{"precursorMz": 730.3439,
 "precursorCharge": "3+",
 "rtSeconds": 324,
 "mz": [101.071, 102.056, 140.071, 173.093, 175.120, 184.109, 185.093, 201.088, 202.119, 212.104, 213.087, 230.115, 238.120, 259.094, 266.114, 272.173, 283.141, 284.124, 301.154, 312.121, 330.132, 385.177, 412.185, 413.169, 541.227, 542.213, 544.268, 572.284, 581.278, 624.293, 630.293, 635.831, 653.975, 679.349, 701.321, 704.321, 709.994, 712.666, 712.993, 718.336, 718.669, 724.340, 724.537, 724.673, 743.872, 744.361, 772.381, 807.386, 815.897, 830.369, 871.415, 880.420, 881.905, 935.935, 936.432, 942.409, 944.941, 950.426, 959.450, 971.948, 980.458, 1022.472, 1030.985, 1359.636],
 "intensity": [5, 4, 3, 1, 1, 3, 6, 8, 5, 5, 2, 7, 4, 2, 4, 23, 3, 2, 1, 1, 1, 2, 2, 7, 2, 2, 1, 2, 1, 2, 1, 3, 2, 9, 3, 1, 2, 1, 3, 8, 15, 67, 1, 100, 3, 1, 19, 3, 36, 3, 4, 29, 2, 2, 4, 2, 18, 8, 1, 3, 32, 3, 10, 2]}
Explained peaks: 101.071 -> a1; 102.056 -> Imm-E; 173.093 -> TA internal; 175.120 -> y1; 201.088 -> AE internal; 202.119 -> a2; 212.104 -> b2-H2O; 213.087 -> b2-NH3; 230.115 -> b2; 259.094 -> EE internal; 272.173 -> y2; 283.141 -> b3-H2O; 284.124 -> b3-NH3; 301.154 -> b3; 312.121 -> AEE-H2O internal; 330.132 -> AEE internal; 412.185 -> b4-H2O; 413.169 -> b4-NH3; 541.227 -> b5-H2O; 542.213 -> b5-NH3; 572.284 -> y5; 630.293 -> y17+++; 635.831 -> y11++; 653.975 -> y18+++; 679.349 -> y12++; 701.321 -> y6; 724.340 -> p-H2O+++; 724.673 -> p-NH3+++; 743.872 -> y13++; 772.381 -> y14++; 807.386 -> y15-NH3++; 815.897 -> y15++; 830.369 -> y7; 871.415 -> y16-H2O++; 880.420 -> y16++; 935.935 -> y17-H2O++; 936.432 -> y17-NH3++; 944.941 -> y17++; 950.426 -> b18-H2O++; 971.948 -> y18-NH3++; 980.458 -> y18++; 1022.472 -> y19-NH3++; 1030.985 -> y19++
First choice: QTAEESGESGRVKEENGEPR
Assignment confidence: confident, 99%
Modified residues: none; Formula: C86H141N29O38; Monoisotopic mass: 2187.9992 Da; Precursor error: +4.9 ppm; Matched intensity: 87%; Bonds covered: 14 of 19; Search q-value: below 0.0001; Precursor neutral mass: 2188.010 Da

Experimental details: Biological source: Acididesulfobacillus acetoxydans. Sample conditions: strain: DSM 29876; material: cells; medium: anoxic basal medium with glycerol and yeast extract; time: mid-exponential phase; treatment: sulfate as electron acceptor (20 mM sulfate). Digest: trypsin. For these measurements the instrument was Orbitrap Exploris 480 and fragmentation was done by HCD.